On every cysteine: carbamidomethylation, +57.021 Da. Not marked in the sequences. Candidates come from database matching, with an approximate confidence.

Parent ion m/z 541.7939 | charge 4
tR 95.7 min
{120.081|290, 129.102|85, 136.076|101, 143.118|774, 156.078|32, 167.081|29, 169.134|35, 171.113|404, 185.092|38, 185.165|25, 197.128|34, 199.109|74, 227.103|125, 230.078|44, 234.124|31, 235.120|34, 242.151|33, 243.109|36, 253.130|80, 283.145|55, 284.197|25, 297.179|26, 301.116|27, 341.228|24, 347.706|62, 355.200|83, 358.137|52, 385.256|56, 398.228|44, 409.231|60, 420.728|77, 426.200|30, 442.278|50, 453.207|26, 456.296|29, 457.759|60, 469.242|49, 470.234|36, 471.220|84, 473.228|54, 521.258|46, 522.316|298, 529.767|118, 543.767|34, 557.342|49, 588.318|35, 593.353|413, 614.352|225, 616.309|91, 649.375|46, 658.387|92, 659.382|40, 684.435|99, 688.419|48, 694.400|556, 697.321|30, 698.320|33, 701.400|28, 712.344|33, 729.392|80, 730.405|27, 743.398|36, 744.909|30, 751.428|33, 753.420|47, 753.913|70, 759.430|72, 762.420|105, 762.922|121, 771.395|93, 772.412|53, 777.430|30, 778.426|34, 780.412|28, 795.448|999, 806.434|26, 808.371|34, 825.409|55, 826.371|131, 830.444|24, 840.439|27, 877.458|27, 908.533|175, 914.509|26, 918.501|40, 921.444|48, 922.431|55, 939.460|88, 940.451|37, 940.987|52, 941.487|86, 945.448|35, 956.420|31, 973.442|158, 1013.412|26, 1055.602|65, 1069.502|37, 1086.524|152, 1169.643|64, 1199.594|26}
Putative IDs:
* AVLGANDPEKNFLTTAIRPH (0.99)
Mods: none; Mass error: +1.3 ppm; Matched intensity: 64%; Backbone bonds with an ion: 14 of 19; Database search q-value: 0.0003; From protein: Sterol-4-alpha-carboxylate 3-dehydrogenase, decarboxylating (NSDHL, Q15738); Protein positions: 182-201; Precursor neutral mass: 2163.146 Da; Cleavage: one end was not made by the enzyme
Assigned peaks: 156.078 y(1) | 253.130 y(2) | 409.231 y(3) | 522.316 y(4) | 593.353 y(5) | 297.179 y(5)^2+ | 694.400 y(6) | 347.706 y(6)^2+ | 795.448 y(7) | 398.228 y(7)^2+ | 908.533 y(8) | 1055.602 y(9) | 1169.643 y(10) | 649.375 y(11)^2+ | 762.420 y(13)^2+ | 940.987 y(17)^2+ | 171.113 b(2) | 284.197 b(3) | 235.120 y(2)-18 | 778.426 y(7)-17 | 753.420 y(13)-18^2+ | 753.913 y(13)-17^2+ | 143.118 a(2) | 199.109 internal PE-28 | 227.103 internal PE | 230.078 internal ND | 242.151 internal LGA | 243.109 internal GAN | 301.116 internal AND | 341.228 internal AIR | 355.200 internal PEK | 358.137 internal GAND | 442.278 internal TAIR | 469.242 internal PEKN | 616.309 internal PEKNF | 729.392 internal PEKNFL | 120.081 Imm-F | 762.922 y(13)^2+ iso1 | 941.487 y(17)^2+ iso1

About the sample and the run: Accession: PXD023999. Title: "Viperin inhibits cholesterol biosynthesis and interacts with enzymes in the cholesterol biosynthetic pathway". Sample from Homo sapiens. Experimental condition: strain: HEK293T; material: cells; genotype: 3x-FLAG-viperin overexpression; treatment: anti-FLAG pull-down; extract: anti-FLAG immunoprecipitation. The proteins were cleaved with trypsin. Spectra were acquired by HCD fragmentation; the instrument was Orbitrap Fusion.